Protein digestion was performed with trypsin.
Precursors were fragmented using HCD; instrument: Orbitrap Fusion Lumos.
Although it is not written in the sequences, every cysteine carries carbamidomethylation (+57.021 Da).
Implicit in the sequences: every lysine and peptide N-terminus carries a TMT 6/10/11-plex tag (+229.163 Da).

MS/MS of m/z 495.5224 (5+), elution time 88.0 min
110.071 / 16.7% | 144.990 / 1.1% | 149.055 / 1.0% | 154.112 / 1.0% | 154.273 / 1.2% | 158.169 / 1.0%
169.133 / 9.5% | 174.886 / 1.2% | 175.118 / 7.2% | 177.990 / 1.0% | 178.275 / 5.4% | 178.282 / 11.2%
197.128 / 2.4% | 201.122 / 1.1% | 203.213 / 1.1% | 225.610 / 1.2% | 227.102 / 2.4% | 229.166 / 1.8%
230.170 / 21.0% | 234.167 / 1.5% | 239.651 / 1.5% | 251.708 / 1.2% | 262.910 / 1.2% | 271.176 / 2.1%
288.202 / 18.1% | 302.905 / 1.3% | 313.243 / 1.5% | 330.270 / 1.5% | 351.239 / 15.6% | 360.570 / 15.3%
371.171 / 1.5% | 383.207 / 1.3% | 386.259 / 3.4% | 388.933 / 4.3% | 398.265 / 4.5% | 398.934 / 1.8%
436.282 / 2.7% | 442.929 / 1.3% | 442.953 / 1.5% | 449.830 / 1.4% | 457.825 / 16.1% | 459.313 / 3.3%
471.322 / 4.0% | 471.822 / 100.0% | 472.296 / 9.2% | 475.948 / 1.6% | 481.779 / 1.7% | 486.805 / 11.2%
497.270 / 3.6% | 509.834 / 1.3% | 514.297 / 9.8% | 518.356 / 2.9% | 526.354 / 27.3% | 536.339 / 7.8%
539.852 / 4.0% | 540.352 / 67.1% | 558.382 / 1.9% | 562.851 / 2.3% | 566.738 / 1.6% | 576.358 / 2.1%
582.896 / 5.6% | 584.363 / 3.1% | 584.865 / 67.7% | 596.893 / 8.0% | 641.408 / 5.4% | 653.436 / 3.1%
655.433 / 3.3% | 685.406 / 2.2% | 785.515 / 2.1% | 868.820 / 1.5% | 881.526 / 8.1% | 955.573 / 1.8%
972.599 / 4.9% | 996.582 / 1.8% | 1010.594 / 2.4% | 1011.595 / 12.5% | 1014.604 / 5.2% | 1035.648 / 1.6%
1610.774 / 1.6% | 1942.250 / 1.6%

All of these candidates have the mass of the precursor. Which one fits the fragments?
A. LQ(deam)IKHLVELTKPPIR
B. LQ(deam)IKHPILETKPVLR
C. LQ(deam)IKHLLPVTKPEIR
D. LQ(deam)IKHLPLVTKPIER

C, LQ(deam)IKHLLPVTKPEIR.

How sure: 0.98
Peak assignments:
mz,ion
110.071,imm. H
169.133,int. PV-CO
175.118,y1
197.128,int. PV
201.122,int. VT
227.102,int. PE
230.170,whole tag
271.176,y2-NH3
288.202,y2
360.570,b5+++
398.265,b6+++
436.282,y5++
459.313,int. TK
471.822,b4++
472.296,b2
486.805,y6++
497.270,y4-NH3
514.297,y4
536.339,y7++
540.352,b5++
558.382,int. VTK
584.363,int. KPE
584.865,y8++
596.893,b6++
641.408,y9++
653.436,b7++
655.433,int. PVTK
685.406,int. TKPE
881.526,int. PVTKPE
955.573,y6-NH3
972.599,y6